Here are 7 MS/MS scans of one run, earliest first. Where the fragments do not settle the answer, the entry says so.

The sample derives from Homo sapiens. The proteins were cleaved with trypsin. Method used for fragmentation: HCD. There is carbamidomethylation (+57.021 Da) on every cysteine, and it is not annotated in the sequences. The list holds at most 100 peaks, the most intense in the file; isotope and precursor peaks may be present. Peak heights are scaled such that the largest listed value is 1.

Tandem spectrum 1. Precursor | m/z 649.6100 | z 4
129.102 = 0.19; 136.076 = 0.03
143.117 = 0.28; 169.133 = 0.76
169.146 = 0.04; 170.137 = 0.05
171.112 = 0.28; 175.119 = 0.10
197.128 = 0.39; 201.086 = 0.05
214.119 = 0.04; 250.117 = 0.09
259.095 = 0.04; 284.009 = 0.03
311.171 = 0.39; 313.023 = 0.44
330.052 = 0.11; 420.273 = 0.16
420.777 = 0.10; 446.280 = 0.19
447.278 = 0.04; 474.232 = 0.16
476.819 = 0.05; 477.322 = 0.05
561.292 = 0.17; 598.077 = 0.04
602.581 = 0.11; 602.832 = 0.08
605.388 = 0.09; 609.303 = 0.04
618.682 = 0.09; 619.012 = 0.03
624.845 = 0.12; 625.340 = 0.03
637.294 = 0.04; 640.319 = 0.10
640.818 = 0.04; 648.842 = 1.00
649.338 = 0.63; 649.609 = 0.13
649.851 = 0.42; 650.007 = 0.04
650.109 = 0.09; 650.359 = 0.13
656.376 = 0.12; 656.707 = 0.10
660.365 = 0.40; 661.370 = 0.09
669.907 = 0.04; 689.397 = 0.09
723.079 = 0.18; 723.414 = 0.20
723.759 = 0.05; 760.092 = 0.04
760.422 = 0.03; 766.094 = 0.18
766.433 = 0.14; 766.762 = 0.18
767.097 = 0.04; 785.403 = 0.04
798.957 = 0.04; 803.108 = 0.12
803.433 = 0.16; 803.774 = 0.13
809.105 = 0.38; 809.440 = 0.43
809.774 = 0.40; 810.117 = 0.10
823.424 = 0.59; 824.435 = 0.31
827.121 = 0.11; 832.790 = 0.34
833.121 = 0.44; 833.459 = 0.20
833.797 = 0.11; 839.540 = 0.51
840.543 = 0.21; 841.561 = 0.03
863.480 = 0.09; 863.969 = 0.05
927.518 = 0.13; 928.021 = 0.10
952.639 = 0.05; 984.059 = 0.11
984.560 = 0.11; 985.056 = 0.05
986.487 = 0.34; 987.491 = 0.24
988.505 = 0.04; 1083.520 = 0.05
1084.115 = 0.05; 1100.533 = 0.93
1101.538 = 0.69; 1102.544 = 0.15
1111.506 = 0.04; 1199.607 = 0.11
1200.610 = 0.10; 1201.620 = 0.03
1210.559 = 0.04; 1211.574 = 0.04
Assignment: VAEETVIKEEEEEKLPLTKKPR
Confidence: confident
Next best: none
Molecular formula: C114H195N29O39; Bond coverage: 14 of 21; Order taken from the database: E13-K14, P16-P21
Peak annotations: 175.119: y1 | 839.540: y7 | 420.273: y7^2+ | 952.639: y8 | 476.819: y8^2+ | 605.388: y10^2+ | 669.907: y11^2+ | 798.957: y13^2+ | 863.480: y14^2+ | 927.518: y15^2+ | 618.682: y15^3+ | 984.059: y16^2+ | 656.376: y16^3+ | 689.397: y17^3+ | 1084.115: y18^2+ | 723.079: y18^3+ | 766.094: y19^3+ | 809.105: y20^3+ | 832.790: y21^3+ | 624.845: y21^4+ | 171.112: b2 | 143.117: a2 | 649.609: parent^4+ | 420.777: y7^2+ iso1 | 477.322: y8^2+ iso1 | 619.012: y15^3+ iso1 | 656.707: y16^3+ iso1 | 723.414: y18^3+ iso1 | 766.433: y19^3+ iso1 | 766.762: y19^3+ iso2 | 767.097: y19^3+ iso3 | 809.440: y20^3+ iso1 | 809.774: y20^3+ iso2 | 833.121: y21^3+ iso1 | 833.459: y21^3+ iso2 | 833.797: y21^3+ iso3 | 840.543: y7 iso1 | 928.021: y15^2+ iso1 | 984.560: y16^2+ iso1 | 985.056: y16^2+ iso2

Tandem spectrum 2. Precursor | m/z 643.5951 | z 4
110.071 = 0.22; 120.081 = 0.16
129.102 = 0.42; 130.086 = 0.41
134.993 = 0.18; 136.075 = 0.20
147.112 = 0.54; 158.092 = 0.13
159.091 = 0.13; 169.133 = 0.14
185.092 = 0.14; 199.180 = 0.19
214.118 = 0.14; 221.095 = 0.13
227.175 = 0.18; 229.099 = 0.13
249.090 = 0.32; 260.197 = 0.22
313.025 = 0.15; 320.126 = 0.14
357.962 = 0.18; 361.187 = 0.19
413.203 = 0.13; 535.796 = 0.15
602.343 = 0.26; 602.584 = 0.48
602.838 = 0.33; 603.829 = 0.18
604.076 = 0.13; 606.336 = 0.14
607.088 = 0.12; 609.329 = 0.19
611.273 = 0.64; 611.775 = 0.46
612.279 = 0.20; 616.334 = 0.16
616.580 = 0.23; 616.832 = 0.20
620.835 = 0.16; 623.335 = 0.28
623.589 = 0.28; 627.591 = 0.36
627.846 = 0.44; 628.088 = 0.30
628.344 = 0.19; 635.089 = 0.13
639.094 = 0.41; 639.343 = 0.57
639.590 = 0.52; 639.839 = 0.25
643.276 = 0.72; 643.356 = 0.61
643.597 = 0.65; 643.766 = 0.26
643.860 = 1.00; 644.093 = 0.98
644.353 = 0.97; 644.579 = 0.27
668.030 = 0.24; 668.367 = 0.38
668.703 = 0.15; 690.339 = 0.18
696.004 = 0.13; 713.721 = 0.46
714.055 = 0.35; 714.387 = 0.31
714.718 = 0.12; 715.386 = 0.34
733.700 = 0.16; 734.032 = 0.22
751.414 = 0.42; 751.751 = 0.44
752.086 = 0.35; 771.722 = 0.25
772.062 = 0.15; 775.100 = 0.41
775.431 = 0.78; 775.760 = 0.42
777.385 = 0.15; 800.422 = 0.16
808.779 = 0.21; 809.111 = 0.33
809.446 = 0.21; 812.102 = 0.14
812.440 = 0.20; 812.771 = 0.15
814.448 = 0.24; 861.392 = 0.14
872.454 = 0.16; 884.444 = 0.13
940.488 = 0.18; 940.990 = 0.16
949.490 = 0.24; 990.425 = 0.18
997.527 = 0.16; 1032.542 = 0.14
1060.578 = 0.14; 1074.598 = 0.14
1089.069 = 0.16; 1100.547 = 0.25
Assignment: M[+15.9949]TALHWATERHHRDVVELLIK
Confidence: fairly confident
Next best: none
Molecular formula: C114H183N35O31S; Bond coverage: 9 of 20; Order taken from the database: W6-E17
Peak annotations: 147.112: y1 | 260.197: y2 | 668.030: y16^3+ | 713.721: y17^3+ | 751.414: y18^3+ | 775.100: y19^3+ | 808.779: y20^3+ | 249.090: b2 | 320.126: b3 | 696.004: b17^3+ | 733.700: b18^3+ | 129.102: y1-18 | 130.086: y1-17 | 185.092: b2-64 | 221.095: a2 | 627.591: parent-64^4+ | 639.094: parent-18^4+ | 639.343: parent-17^4+ | 643.597: parent^4+ | 110.071: imm. H | 159.091: imm. W | 627.846: parent-64^4+ iso1 | 639.590: parent-17^4+ iso1 | 639.839: parent-17^4+ iso2 | 668.367: y16^3+ iso1 | 668.703: y16^3+ iso2 | 714.055: y17^3+ iso1 | 714.387: y17^3+ iso2 | 714.718: y17^3+ iso3 | 734.032: b18^3+ iso1 | 751.751: y18^3+ iso1 | 752.086: y18^3+ iso2 | 775.431: y19^3+ iso1 | 775.760: y19^3+ iso2 | 809.111: y20^3+ iso1 | 809.446: y20^3+ iso2

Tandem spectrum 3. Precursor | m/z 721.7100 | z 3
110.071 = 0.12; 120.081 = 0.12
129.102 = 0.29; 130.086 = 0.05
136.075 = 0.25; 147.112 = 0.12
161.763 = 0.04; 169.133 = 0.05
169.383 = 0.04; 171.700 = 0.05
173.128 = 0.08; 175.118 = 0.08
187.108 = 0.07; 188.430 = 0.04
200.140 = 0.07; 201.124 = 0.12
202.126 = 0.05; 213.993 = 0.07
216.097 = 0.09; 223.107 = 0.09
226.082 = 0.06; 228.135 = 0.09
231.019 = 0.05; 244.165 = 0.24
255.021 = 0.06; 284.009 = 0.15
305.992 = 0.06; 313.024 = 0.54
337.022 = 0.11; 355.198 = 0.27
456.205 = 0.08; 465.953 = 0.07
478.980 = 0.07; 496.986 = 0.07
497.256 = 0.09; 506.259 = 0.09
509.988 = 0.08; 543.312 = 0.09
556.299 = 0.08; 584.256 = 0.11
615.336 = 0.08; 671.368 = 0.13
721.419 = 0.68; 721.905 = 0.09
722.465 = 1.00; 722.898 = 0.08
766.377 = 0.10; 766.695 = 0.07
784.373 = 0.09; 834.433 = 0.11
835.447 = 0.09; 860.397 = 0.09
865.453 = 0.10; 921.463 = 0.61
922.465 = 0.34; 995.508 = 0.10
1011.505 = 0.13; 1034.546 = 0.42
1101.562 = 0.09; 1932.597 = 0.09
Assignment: TDGTVQLSVQ[+0.9840]VISYQGIEPK
Confidence: tentative
Next best: TDGTVQLSVQVISYQGIEPK picked at isotope +1 (doubtful); TDGTVQ[+0.9840]LSVQVISYQGIEPK (doubtful)
Peak annotations under the best match: 147.112: y1 | 244.165: y2 | 187.108: y3^2+ | 543.312: y5 | 671.368: y6 | 834.433: y7 | 921.463: y8 | 1034.546: y9 | 129.102: y1-18 | 130.086: y1-17 | 355.198: y3-18 | 456.205: b5-18 | 784.373: b8-18 | 173.128: int TV-28 | 200.140: int VQ-28 | 201.124: int TV | 228.135: int VQ | 136.075: imm. Y | 922.465: y8 iso1

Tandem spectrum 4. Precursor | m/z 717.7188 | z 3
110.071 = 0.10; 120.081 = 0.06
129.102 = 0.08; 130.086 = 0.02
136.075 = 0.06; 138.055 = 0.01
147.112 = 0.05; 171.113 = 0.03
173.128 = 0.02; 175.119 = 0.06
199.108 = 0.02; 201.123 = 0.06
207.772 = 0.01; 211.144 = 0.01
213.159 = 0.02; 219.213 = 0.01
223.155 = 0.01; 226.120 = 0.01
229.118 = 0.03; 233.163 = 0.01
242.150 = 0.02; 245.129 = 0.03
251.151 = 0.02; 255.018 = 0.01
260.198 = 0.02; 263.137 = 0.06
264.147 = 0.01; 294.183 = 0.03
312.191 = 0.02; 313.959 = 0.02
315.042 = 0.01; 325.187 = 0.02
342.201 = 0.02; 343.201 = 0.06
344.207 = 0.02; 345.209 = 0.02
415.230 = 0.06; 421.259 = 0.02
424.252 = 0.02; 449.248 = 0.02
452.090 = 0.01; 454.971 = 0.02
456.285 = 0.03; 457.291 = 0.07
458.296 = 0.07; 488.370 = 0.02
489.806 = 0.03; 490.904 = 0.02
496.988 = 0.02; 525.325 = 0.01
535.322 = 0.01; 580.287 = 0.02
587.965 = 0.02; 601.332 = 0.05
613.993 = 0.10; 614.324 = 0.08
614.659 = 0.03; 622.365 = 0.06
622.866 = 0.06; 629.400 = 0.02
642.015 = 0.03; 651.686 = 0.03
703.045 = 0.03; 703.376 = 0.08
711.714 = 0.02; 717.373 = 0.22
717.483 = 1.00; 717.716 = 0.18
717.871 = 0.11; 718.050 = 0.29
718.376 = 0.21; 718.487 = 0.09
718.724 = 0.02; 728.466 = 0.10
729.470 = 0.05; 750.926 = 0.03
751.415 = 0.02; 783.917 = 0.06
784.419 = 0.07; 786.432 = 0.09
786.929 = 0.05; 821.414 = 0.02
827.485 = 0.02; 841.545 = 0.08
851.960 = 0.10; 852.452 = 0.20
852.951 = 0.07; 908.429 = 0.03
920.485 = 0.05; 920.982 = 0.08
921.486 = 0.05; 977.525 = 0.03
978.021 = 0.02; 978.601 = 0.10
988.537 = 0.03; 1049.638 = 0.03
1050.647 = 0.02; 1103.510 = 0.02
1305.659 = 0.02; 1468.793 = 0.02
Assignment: TPLHMAAADGHAHIVELLVR
Confidence: confident
Next best: none
Molecular formula: C95H155N29O26S; Bond coverage: 12 of 19; Order taken from the database: T1-P2, A7-D9, G10-H11, E16-V19
Peak annotations: 175.119: y1 | 629.400: y5 | 728.466: y6 | 841.545: y7 | 978.601: y8 | 489.806: y8^2+ | 1049.638: y9 | 525.325: y9^2+ | 622.365: y11^2+ | 750.926: y14^2+ | 786.432: y15^2+ | 851.960: y16^2+ | 920.485: y17^2+ | 613.993: y17^3+ | 651.686: y18^3+ | 199.108: b2 | 312.191: b3 | 449.248: b4 | 580.287: b5 | 908.429: b9 | 294.183: b3-18 | 171.113: a2 | 711.714: parent-18^3+ | 717.716: parent^3+ | 342.201: int IVE | 110.071: imm. H | 614.324: y17^3+ iso1 | 614.659: y17^3+ iso2 | 622.866: y11^2+ iso1 | 718.050: parent^3+ iso1 | 729.470: y6 iso1 | 786.929: y15^2+ iso1 | 920.982: y17^2+ iso1 | 921.486: y17^2+ iso2 | 1050.647: y9 iso1

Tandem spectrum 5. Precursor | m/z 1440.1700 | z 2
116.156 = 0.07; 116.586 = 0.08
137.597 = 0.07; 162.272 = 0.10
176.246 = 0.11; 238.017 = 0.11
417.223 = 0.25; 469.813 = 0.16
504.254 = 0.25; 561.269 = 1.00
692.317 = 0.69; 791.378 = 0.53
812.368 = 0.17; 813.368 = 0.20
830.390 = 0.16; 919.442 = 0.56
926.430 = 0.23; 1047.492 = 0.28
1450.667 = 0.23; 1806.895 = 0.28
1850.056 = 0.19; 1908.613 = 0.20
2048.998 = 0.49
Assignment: ATANTEEIIEGNSVDSSIQQVMGSGGQR picked at isotope +1
Confidence: tentative
Next best: ATANTEEIIEGNSVDSSIQ[+0.9840]QVMGSGGQR (doubtful); ATANTEEIIEGN[+0.9840]SVDSSIQQVMGSGGQR (doubtful)
Peak annotations under the best match: 417.223: y4 | 504.254: y5 | 561.269: y6 | 692.317: y7 | 791.378: y8 | 919.442: y9 | 1047.492: y10 | 2048.998: y20 | 830.390: b8 | 812.368: b8-18 | 813.368: b8-17 | 926.430: b9-17

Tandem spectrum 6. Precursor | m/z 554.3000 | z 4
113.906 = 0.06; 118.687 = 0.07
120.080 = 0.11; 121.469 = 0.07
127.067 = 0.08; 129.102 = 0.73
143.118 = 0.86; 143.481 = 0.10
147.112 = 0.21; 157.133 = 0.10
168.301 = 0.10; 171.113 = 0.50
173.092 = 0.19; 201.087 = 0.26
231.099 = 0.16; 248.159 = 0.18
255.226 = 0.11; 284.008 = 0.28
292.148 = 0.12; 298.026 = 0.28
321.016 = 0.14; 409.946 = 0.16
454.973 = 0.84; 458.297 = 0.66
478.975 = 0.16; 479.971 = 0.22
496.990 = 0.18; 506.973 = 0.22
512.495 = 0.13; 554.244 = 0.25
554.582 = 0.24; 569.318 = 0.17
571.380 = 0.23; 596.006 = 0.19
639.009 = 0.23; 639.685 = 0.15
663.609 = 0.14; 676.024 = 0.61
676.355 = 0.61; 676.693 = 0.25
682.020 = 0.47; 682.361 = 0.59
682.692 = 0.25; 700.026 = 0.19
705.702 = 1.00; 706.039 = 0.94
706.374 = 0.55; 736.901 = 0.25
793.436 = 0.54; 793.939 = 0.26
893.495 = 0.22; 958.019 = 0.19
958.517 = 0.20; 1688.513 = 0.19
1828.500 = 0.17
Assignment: VAEETVIKEEEEEKLPLTK
Confidence: confident
Next best: none
Molecular formula: C97H164N22O36; Bond coverage: 10 of 18; Order taken from the database: T5-V6, K8-K14, P16-L17
Peak annotations: 147.112: y1 | 248.159: y2 | 458.297: y4 | 571.380: y5 | 736.901: y12^2+ | 793.436: y13^2+ | 893.495: y15^2+ | 596.006: y15^3+ | 958.019: y16^2+ | 639.009: y16^3+ | 682.020: y17^3+ | 705.702: y18^3+ | 171.113: b2 | 129.102: y1-18 | 143.118: a2 | 173.092: int AE-28 | 201.087: int AE | 231.099: int ET | 706.039: y18^3+ iso1 | 706.374: y18^3+ iso2 | 793.939: y13^2+ iso1 | 958.517: y16^2+ iso1

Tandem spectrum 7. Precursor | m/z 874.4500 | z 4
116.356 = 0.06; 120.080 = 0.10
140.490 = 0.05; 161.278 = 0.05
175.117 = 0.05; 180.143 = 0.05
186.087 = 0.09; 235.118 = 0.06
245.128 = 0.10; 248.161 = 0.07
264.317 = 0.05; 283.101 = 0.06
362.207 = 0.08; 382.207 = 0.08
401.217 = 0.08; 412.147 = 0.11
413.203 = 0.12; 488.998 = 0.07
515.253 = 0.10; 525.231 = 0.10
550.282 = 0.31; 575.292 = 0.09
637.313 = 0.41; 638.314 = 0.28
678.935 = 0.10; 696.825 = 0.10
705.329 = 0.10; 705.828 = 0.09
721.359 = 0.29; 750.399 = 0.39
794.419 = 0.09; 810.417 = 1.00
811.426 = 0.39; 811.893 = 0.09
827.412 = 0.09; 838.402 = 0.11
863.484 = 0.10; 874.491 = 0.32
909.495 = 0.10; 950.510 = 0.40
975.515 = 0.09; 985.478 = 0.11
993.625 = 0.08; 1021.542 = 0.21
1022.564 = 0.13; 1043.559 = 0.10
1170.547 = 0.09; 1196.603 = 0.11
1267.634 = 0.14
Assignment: ANPVTDPVSM[+15.9949]AAPFIFTSGEVVNLASLISSTNTK
Confidence: fairly confident
Next best: none
Molecular formula: C154H248N38O52S; Bond coverage: 11 of 33; Order taken from the database: A1-N2, P3-V4, T5-A12, P13-L24, S30-T31, T33-K34
Peak annotations: 248.161: y2 | 362.207: y3 | 550.282: y5 | 637.313: y6 | 750.399: y7 | 863.484: y8 | 950.510: y9 | 1021.542: y10 | 186.087: b2 | 382.207: b4 | 1170.547: b12 | 975.515: y19-18^2+ | 413.203: int PVTD | 120.080: imm. F | 638.314: y6 iso1